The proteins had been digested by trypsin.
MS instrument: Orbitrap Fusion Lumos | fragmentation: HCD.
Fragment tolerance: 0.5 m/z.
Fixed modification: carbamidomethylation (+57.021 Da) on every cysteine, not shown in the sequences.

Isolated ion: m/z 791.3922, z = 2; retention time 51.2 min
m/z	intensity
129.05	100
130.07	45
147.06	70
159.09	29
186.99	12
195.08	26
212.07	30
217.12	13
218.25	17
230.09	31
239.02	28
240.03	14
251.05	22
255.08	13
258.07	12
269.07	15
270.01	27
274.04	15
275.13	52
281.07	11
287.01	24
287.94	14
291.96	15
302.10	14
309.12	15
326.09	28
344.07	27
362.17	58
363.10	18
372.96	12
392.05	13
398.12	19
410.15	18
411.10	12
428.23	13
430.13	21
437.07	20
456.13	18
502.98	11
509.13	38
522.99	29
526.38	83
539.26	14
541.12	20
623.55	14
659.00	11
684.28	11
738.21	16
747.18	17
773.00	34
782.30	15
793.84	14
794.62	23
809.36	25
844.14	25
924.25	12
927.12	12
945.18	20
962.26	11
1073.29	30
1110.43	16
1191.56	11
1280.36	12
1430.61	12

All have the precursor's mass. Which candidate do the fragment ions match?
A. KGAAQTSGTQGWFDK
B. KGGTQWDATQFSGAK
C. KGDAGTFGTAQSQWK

Option B. b and y ions matched to peaks: 2 for A, 14 for B and 3 for C.

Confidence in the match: 99%
Fragment ions:
147.06 → y1
218.25 → y2
275.13 → y3
362.17 → y4
509.13 → y5
738.21 → y7
809.36 → y8
924.25 → y9
1110.43 → y10
344.07 → b4
773.00 → b7
844.14 → b8
945.18 → b9
1073.29 → b10
129.05 → y1-H2O
258.07 → y3-NH3
326.09 → b4-H2O
782.30 → p-H2O++
159.09 → Imm-W
363.10 → y4 isotope